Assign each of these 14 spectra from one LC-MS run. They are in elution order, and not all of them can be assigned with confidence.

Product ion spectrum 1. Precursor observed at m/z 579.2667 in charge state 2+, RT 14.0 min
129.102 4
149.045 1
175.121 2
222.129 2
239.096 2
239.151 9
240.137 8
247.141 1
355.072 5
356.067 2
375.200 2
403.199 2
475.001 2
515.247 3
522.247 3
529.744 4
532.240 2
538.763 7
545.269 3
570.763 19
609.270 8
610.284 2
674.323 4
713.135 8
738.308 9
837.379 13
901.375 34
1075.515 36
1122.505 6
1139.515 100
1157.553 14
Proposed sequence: QKYESM[+15.9949]AER (prob. 99%)
Chemical formula: C47H76N14O18S | Bonds covered: 6 of 8 | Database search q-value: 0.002
Ion assignments:
| m/z | ion |
|---|---|
| 175.121 | y1 +R |
| 375.200 | y3 +AE |
| 609.270 | y5 +SM[+15.9949] |
| 738.308 | y6 +E |
| 901.375 | y7 +Y |
| 515.247 | y8++ +K |
| 545.269 | y5-CH4SO |
| 837.379 | y7-CH4SO |
| 239.151 | b2-H2O |
| 240.137 | b2-NH3 |
| 403.199 | b3-NH3 |
| 532.240 | b4-NH3 |
| 570.763 | p-NH3++ |

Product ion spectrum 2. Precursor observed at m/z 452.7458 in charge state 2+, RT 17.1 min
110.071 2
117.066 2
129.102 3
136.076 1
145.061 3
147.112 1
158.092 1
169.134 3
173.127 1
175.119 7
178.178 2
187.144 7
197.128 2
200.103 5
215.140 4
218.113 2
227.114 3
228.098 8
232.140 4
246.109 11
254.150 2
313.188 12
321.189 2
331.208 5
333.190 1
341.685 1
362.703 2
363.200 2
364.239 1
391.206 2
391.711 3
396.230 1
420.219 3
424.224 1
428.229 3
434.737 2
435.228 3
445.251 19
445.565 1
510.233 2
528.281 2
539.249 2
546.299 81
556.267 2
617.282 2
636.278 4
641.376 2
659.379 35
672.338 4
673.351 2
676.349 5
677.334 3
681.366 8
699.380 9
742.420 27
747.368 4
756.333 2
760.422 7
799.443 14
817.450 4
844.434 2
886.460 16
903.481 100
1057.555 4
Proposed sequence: SASSGLGLGR (prob. 45%)
Ion assignments:
| m/z | ion |
|---|---|
| 175.119 | y1 +R |
| 232.140 | y2 +G |
| 659.379 | y7 |
| 817.450 | y9 +AS |
| 246.109 | b3 +SAS |
| 673.351 | b8 |
| 158.092 | y1-NH3 |
| 641.376 | y7-H2O |
| 321.189 | y7-H2O++ |
| 799.443 | y9-H2O |
| 228.098 | b3-H2O |
| 218.113 | a3 |

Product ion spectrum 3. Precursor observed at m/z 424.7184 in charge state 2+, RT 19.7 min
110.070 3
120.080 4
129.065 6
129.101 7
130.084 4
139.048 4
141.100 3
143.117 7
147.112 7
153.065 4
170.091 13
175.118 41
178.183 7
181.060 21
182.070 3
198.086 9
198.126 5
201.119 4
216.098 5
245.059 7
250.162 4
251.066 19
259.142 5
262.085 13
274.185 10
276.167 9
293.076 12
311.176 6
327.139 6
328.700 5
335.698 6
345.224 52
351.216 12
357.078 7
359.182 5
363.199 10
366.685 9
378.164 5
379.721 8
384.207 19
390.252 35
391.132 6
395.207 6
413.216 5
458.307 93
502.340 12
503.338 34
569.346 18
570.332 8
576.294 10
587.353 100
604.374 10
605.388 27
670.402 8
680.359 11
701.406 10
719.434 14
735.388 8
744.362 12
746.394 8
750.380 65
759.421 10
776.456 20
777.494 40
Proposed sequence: NM[+15.9949]ELAVR (prob. 80%)
Ion assignments:
| m/z | ion |
|---|---|
| 175.118 | y1 +R |
| 274.185 | y2 +V |
| 345.224 | y3 +A |
| 458.307 | y4 +L |
| 587.353 | y5 +E |
| 262.085 | b2 +NM[+15.9949] |
| 391.132 | b3 +E |
| 569.346 | y5-H2O |
| 570.332 | y5-NH3 |
| 359.182 | y6-NH3++ |
| 198.086 | b2-CH4SO |
| 245.059 | b2-NH3 |

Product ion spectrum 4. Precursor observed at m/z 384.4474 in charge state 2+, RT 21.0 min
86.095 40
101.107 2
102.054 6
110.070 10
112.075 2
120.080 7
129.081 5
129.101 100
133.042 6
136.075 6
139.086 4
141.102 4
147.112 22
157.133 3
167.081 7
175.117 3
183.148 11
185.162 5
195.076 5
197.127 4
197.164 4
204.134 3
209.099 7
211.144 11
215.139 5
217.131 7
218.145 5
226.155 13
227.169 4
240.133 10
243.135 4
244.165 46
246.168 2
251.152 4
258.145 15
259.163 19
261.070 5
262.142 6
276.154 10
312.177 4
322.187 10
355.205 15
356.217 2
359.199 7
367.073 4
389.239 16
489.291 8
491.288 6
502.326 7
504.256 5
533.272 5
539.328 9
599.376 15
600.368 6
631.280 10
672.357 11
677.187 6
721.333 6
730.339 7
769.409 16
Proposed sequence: unknown

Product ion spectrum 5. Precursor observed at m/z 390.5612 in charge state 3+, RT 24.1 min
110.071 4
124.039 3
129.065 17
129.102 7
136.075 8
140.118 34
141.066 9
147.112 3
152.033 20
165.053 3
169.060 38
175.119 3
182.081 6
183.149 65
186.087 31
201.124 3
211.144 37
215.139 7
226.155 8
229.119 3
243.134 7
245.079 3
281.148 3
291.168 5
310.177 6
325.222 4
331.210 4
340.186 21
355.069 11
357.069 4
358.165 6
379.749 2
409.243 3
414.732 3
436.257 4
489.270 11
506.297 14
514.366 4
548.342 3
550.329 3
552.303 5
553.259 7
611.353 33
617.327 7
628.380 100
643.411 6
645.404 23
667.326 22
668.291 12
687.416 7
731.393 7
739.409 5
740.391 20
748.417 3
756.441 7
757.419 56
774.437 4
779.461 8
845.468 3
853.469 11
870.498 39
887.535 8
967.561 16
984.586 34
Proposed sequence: unassigned

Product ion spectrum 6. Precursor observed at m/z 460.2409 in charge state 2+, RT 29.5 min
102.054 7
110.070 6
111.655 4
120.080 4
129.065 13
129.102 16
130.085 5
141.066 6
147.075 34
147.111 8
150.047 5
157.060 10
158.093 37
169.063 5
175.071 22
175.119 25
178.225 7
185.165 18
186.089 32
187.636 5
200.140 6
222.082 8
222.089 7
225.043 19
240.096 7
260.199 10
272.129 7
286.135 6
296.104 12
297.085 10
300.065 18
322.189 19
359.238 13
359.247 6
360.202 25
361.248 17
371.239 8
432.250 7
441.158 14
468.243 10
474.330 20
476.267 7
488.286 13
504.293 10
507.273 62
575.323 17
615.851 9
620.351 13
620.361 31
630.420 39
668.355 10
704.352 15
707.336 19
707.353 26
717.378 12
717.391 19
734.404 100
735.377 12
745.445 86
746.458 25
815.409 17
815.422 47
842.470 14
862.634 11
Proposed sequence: NANLFGQR (prob. 85%)
Chemical formula: C39H62N14O12 | Bonds covered: 5 of 7 | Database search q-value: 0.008
Ion assignments:
| m/z | ion |
|---|---|
| 175.119 | y1 +R |
| 360.202 | y3 +GQ |
| 507.273 | y4 +F |
| 620.351 | y5 +L |
| 734.404 | y6 +N |
| 186.089 | b2 +NA |
| 717.378 | y6-NH3 |
| 169.063 | b2-NH3 |
| 158.093 | a2 |
| 120.080 | Imm-F |

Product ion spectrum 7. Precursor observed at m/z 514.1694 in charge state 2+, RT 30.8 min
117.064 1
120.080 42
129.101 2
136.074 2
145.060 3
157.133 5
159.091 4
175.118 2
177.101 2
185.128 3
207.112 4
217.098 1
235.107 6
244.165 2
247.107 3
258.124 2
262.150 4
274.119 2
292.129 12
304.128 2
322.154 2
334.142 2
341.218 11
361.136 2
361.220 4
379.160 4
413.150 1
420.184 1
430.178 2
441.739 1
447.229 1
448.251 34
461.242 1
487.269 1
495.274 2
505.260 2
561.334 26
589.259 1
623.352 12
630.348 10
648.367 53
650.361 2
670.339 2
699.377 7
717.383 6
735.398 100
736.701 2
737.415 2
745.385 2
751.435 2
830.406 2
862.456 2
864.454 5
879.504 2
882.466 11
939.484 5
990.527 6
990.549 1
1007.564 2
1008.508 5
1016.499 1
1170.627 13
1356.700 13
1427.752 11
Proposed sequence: no reliable match
Some peaks fit a peptide that may have been co-isolated: SGFSSISVSR (2+), giving b2 145.060, y1 175.118, y2 262.150, b3 292.129, y3 361.220, b4 379.160, y4 448.251, y5 561.334, y6 648.367, y7 735.398, y8 882.466, y9 939.484

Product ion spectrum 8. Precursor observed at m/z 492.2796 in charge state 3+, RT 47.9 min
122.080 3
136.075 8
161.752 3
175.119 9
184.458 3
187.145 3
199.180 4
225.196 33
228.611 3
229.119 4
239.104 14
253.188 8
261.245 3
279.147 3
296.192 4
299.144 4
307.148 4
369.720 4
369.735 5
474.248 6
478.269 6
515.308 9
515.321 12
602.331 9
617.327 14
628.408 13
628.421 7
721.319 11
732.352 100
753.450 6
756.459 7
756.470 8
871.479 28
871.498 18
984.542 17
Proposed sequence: no peptide assigned

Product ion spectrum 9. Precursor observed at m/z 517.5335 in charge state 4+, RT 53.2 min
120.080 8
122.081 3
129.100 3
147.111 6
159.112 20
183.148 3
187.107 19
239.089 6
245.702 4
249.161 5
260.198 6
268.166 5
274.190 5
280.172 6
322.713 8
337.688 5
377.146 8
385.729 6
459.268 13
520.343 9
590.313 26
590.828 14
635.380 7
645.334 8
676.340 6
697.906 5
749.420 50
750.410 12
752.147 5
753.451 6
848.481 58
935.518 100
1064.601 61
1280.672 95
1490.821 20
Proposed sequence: DPHKVPITDFFGAIRPTR (prob. 90%)
Chemical formula: C95H147N27O25 | Bonds covered: 7 of 17 | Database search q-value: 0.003
Ion assignments:
| m/z | ion |
|---|---|
| 385.729 | y7++ |
| 459.268 | y8++ +F |
| 1064.601 | y9 +F |
| 590.313 | y10++ +D |
| 1280.672 | y11 +T |
| 1490.821 | y13 +PI |
| 337.688 | b6++ |
| 753.451 | y7-NH3 |
| 120.080 | Imm-F |

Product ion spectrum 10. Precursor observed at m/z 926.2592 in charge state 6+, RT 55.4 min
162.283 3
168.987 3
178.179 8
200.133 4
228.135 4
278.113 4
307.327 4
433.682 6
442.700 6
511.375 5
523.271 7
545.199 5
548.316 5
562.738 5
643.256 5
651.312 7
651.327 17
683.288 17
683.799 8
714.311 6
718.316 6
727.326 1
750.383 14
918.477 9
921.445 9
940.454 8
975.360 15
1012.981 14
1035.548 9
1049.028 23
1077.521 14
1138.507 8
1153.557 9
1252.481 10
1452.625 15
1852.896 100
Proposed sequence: none found

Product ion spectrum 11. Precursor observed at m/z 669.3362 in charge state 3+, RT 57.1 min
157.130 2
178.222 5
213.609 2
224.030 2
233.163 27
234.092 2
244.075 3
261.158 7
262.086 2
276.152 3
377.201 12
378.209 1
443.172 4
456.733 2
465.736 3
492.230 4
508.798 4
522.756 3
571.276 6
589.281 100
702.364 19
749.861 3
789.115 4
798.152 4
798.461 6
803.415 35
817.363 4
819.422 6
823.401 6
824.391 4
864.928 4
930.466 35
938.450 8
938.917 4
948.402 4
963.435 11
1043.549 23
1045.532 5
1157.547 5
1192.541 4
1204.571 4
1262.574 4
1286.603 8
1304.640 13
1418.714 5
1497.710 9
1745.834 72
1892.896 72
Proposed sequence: no confident match

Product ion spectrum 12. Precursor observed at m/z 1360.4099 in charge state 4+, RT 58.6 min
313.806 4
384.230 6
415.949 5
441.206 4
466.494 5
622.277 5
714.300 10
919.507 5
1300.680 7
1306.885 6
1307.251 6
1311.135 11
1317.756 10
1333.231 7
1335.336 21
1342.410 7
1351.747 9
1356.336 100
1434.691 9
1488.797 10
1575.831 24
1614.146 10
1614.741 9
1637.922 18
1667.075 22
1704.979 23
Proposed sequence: unassigned

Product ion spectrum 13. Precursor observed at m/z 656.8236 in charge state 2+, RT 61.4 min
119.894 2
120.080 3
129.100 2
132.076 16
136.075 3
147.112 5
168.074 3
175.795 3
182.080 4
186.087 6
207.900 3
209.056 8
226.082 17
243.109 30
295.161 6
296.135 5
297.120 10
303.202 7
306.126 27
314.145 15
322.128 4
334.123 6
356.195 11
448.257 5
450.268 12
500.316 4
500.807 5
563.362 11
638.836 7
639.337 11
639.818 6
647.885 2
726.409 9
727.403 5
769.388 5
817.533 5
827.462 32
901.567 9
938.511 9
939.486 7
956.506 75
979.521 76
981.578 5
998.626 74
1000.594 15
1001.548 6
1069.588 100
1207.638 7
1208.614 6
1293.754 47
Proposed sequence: M[+15.9949]WPLSAYGPFK (prob. 40%)
Ion assignments:
| m/z | ion |
|---|---|
| 147.112 | y1 +K |
| 448.257 | y4 +GPF |
| 769.388 | y7 +SAY |
| 979.521 | y9 +PL |
| 334.123 | b2 +M[+15.9949]W |
| 306.126 | a2 |
| 120.080 | Imm-F |
| 136.075 | Imm-Y |
Likely interfering peptide: NQLETYLFGVK (2+), giving b2 243.109, y3 303.202, b3 356.195, y4 450.268, y7 827.462, y8 956.506, y9 1069.588

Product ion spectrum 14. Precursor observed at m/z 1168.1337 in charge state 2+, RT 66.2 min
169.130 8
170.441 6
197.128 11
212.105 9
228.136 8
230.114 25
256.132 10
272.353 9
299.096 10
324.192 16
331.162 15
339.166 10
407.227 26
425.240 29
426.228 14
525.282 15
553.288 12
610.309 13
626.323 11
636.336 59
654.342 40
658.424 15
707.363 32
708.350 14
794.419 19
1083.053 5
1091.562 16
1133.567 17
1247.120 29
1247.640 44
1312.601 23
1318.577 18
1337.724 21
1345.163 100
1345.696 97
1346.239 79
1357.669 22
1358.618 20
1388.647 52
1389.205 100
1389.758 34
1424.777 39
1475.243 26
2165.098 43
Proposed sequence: not identified

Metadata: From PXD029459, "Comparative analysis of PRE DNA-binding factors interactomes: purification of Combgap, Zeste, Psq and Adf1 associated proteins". Organism of origin: Drosophila melanogaster. Recorded for this sample: strain: S2 cells; material: nuclear extract; extract: immunoprecipitation eluate. Protease for the digest: trypsin. What were the spectra measured on? Orbitrap Fusion Lumos.